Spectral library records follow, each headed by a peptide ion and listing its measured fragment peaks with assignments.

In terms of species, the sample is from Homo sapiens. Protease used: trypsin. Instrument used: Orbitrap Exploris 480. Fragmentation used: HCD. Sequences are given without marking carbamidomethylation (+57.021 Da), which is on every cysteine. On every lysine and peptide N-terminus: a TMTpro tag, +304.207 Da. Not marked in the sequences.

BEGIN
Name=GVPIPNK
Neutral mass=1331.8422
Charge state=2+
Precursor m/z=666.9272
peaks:
    pic 110.071 intensité 9
    pic 112.087 intensité 2
    pic 115.086 intensité 2
    pic 116.070 intensité 2
    pic 120.081 intensité 11
    pic 136.075 intensité 6
    pic 141.102 intensité 2
    pic 155.081 intensité 2
    pic 159.076 intensité 2
    pic 169.097 intensité 2
    pic 171.076 intensité 2
    pic 173.149 intensité 3
    pic 175.119 intensité 11
    pic 179.169 intensité 2
    pic 183.149 intensité 3
    pic 212.102 intensité 3 "internal PN"
    pic 213.087 intensité 2
    pic 230.170 intensité 19
    pic 232.177 intensité 5
    pic 233.180 intensité 10
    pic 248.193 intensité 2
    pic 288.203 intensité 2
    pic 305.214 intensité 22 "cleaved tag"
    pic 321.209 intensité 56
    pic 323.224 intensité 12
    pic 331.711 intensité 2
    pic 334.240 intensité 2 "a1"
    pic 359.028 intensité 2
    pic 362.235 intensité 30 "b1"
    pic 388.288 intensité 7
    pic 390.303 intensité 4
    pic 404.282 intensité 2
    pic 406.262 intensité 5
    pic 418.297 intensité 8
    pic 433.252 intensité 2
    pic 433.309 intensité 24 "a2"
    pic 440.282 intensité 4
    pic 451.319 intensité 23 "y1"
    pic 460.300 intensité 2
    pic 461.303 intensité 50 "b2"
    pic 501.280 intensité 4
    pic 505.290 intensité 3
    pic 507.299 intensité 6
    pic 558.355 intensité 6 "b3"
    pic 565.361 intensité 4 "y2"
    pic 584.897 intensité 2
    pic 643.445 intensité 15 "a4"
    pic 645.387 intensité 3 "y3-NH3"
    pic 662.414 intensité 100 "y3"
    pic 671.440 intensité 35 "b4"
    pic 711.413 intensité 2
    pic 717.434 intensité 3
    pic 749.403 intensité 2
    pic 775.497 intensité 5 "y4"
    pic 791.473 intensité 2
    pic 797.429 intensité 4
    pic 855.522 intensité 2 "y5-NH3"
    pic 872.551 intensité 31 "y5"
    pic 882.536 intensité 4 "b6"
    pic 1028.640 intensité 2
    pic 1160.705 intensité 2
    pic 1171.715 intensité 9
    pic 1175.726 intensité 7
    pic 1177.732 intensité 18
END
Conf.: 99%

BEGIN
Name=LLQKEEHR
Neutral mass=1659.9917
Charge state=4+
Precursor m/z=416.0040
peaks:
    pic 110.071 intensité 20 "imm H"
    pic 112.087 intensité 3 "imm R-NH3"
    pic 116.070 intensité 3
    pic 120.081 intensité 6
    pic 143.118 intensité 4
    pic 155.093 intensité 3
    pic 156.077 intensité 3
    pic 156.592 intensité 3 "y2 2+"
    pic 157.109 intensité 3 "y1-H2O"
    pic 158.092 intensité 3 "y1-NH3"
    pic 175.119 intensité 30 "y1"
    pic 194.648 intensité 3
    pic 195.655 intensité 4
    pic 202.107 intensité 9
    pic 207.642 intensité 5
    pic 212.109 intensité 3 "y3-H2O 2+"
    pic 230.153 intensité 4
    pic 230.170 intensité 6
    pic 249.099 intensité 4
    pic 252.145 intensité 3
    pic 276.630 intensité 3 "y4-H2O 2+"
    pic 285.669 intensité 4
    pic 295.151 intensité 4 "y2-NH3"
    pic 304.211 intensité 3
    pic 304.229 intensité 4
    pic 305.214 intensité 61 "cleaved tag"
    pic 311.171 intensité 3
    pic 312.177 intensité 31 "y2"
    pic 322.241 intensité 4
    pic 323.225 intensité 12
    pic 378.141 intensité 4
    pic 388.288 intensité 19
    pic 390.303 intensité 30 "a1"
    pic 405.315 intensité 3
    pic 414.278 intensité 3
    pic 418.298 intensité 100 "b1"
    pic 441.220 intensité 10 "y3"
    pic 442.272 intensité 9
    pic 451.319 intensité 11
    pic 461.302 intensité 3
    pic 467.315 intensité 3
    pic 501.785 intensité 12 "y5 2+"
    pic 516.346 intensité 4
    pic 531.382 intensité 33 "b2"
    pic 544.341 intensité 4 "internal KE-H2O"
    pic 545.813 intensité 3
    pic 546.374 intensité 3 "b4 2+"
    pic 548.409 intensité 3
    pic 552.252 intensité 3 "y4-H2O"
    pic 557.301 intensité 12 "y6-NH3 2+"
    pic 562.353 intensité 3 "internal KE"
    pic 564.403 intensité 8
    pic 565.814 intensité 12 "y6 2+"
    pic 570.262 intensité 18 "y4"
    pic 622.354 intensité 4 "y7 2+"
    pic 673.378 intensité 3
    pic 842.430 intensité 4
    pic 845.437 intensité 5
    pic 847.445 intensité 5
    pic 952.464 intensité 4
    pic 953.463 intensité 4
    pic 956.467 intensité 3
    pic 958.477 intensité 6
    pic 1161.942 intensité 3
END
Conf.: 99%

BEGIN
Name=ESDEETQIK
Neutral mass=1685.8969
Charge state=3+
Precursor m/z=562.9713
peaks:
    pic 119.081 intensité 9
    pic 167.081 intensité 5
    pic 175.119 intensité 2
    pic 185.092 intensité 3
    pic 195.076 intensité 9
    pic 196.144 intensité 2
    pic 197.128 intensité 9
    pic 212.102 intensité 5 "internal TQ-H2O"
    pic 213.087 intensité 9
    pic 214.155 intensité 2
    pic 230.113 intensité 14 "internal TQ"
    pic 230.170 intensité 7
    pic 232.176 intensité 3
    pic 233.180 intensité 4
    pic 237.123 intensité 2
    pic 241.081 intensité 6 "internal EE-H2O"
    pic 245.076 intensité 3 "internal DE"
    pic 259.092 intensité 3 "internal EE"
    pic 296.123 intensité 2
    pic 305.214 intensité 8 "cleaved tag"
    pic 323.134 intensité 2
    pic 323.224 intensité 2
    pic 324.118 intensité 3
    pic 337.729 intensité 5
    pic 341.145 intensité 2
    pic 358.218 intensité 4
    pic 388.287 intensité 3
    pic 406.261 intensité 2 "a1"
    pic 418.298 intensité 2
    pic 434.256 intensité 17 "b1"
    pic 450.316 intensité 5
    pic 451.319 intensité 100 "y1"
    pic 461.303 intensité 2
    pic 488.729 intensité 2
    pic 489.223 intensité 2
    pic 497.735 intensité 5
    pic 498.228 intensité 3
    pic 503.277 intensité 4 "b2-H2O"
    pic 521.288 intensité 10 "b2"
    pic 541.659 intensité 5
    pic 602.418 intensité 2
    pic 618.303 intensité 4 "b3-H2O"
    pic 635.310 intensité 4
    pic 636.314 intensité 59 "b3"
    pic 674.454 intensité 2 "y3-H2O"
    pic 675.434 intensité 13 "y3-NH3"
    pic 692.461 intensité 8 "y3"
    pic 734.426 intensité 3
    pic 737.362 intensité 13 "a4"
    pic 747.345 intensité 2 "b4-H2O"
    pic 764.354 intensité 4
    pic 765.357 intensité 66 "b4"
    pic 793.510 intensité 3 "y4"
    pic 866.404 intensité 11 "a5"
    pic 876.389 intensité 2 "b5-H2O"
    pic 893.397 intensité 2
    pic 894.399 intensité 45 "b5"
    pic 951.419 intensité 2
    pic 967.452 intensité 2 "a6"
    pic 977.436 intensité 12 "b6-H2O"
    pic 995.447 intensité 8 "b6"
    pic 1012.474 intensité 2
    pic 1105.495 intensité 2 "b7-H2O"
    pic 1123.506 intensité 4 "b7"
END
Conf.: 99%

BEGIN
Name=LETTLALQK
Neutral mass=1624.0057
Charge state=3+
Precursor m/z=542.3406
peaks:
    pic 120.081 intensité 20
    pic 136.076 intensité 71
    pic 153.066 intensité 8
    pic 157.133 intensité 15
    pic 159.076 intensité 19
    pic 166.053 intensité 15
    pic 167.081 intensité 7
    pic 186.087 intensité 9
    pic 198.087 intensité 20
    pic 223.074 intensité 38
    pic 230.170 intensité 13
    pic 232.177 intensité 8
    pic 242.150 intensité 6 "internal LQ"
    pic 269.124 intensité 10
    pic 270.108 intensité 6
    pic 281.187 intensité 22
    pic 281.679 intensité 18 "y2-NH3 2+"
    pic 287.134 intensité 6
    pic 292.128 intensité 6
    pic 305.214 intensité 19 "cleaved tag"
    pic 315.692 intensité 10
    pic 343.213 intensité 7
    pic 352.217 intensité 7
    pic 357.211 intensité 31
    pic 366.216 intensité 18
    pic 370.143 intensité 6
    pic 418.299 intensité 28 "b1"
    pic 420.241 intensité 19
    pic 440.282 intensité 6
    pic 442.037 intensité 6
    pic 450.317 intensité 9
    pic 451.319 intensité 100 "y1"
    pic 451.344 intensité 10
    pic 483.760 intensité 12
    pic 533.325 intensité 37
    pic 534.328 intensité 43
    pic 547.340 intensité 21 "b2"
    pic 561.367 intensité 13 "y2-H2O"
    pic 562.351 intensité 38 "y2-NH3"
    pic 579.378 intensité 53 "y2"
    pic 630.379 intensité 22 "b3-H2O"
    pic 648.389 intensité 24 "b3"
    pic 668.391 intensité 6
    pic 669.393 intensité 11
    pic 670.397 intensité 12
    pic 692.463 intensité 26 "y3"
    pic 696.386 intensité 32
    pic 697.391 intensité 62
    pic 705.410 intensité 8
    pic 731.425 intensité 79 "b4-H2O"
    pic 748.435 intensité 8
    pic 749.436 intensité 99 "b4"
    pic 763.499 intensité 12 "y4"
    pic 767.425 intensité 15
    pic 768.428 intensité 35
    pic 769.432 intensité 44
    pic 834.524 intensité 11 "a5"
    pic 844.510 intensité 9 "b5-H2O"
    pic 862.520 intensité 30 "b5"
    pic 881.466 intensité 6
    pic 882.472 intensité 11
    pic 883.470 intensité 23
    pic 933.555 intensité 45 "b6"
    pic 966.512 intensité 16
END
Conf.: 99%